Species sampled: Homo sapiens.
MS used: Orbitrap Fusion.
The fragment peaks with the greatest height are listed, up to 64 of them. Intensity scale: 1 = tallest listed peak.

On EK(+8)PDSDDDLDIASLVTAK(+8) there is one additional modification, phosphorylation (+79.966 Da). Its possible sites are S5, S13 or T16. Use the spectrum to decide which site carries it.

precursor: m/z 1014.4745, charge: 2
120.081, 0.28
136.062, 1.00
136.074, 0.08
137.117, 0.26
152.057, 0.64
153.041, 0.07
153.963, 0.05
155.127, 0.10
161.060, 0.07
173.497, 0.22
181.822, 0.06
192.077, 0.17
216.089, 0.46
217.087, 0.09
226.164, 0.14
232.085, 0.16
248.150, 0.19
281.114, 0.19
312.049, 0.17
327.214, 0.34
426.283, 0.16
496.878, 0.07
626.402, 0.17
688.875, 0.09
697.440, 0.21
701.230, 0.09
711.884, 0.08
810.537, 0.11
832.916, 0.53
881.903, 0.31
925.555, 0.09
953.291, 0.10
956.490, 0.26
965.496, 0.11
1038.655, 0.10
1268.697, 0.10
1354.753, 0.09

S5 accounts for y6 at 626.402, y7 at 697.440 and y8 at 810.537, which S13 cannot do. Placement on S5 fits y3 at 327.214, y6 at 626.402 and y7 at 697.440; placement on T16 does not. S5 bears the modification, and the peptide is EK(+8)PDS(ph)DDDLDIASLVTAK(+8).

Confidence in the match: near certain
Peak identities: {"y1-H2O": 137.117, "y1": 155.127, "y2": 226.164, "b2-H2O": 248.150, "y3": 327.214, "y4": 426.283, "y6": 626.402, "y7": 697.440, "y8": 810.537, "y16-H3PO4 2+": 832.916, "y16 2+": 881.903, "y9": 925.555, "p-H3PO4 2+": 965.496, "y10": 1038.655, "y12": 1268.697}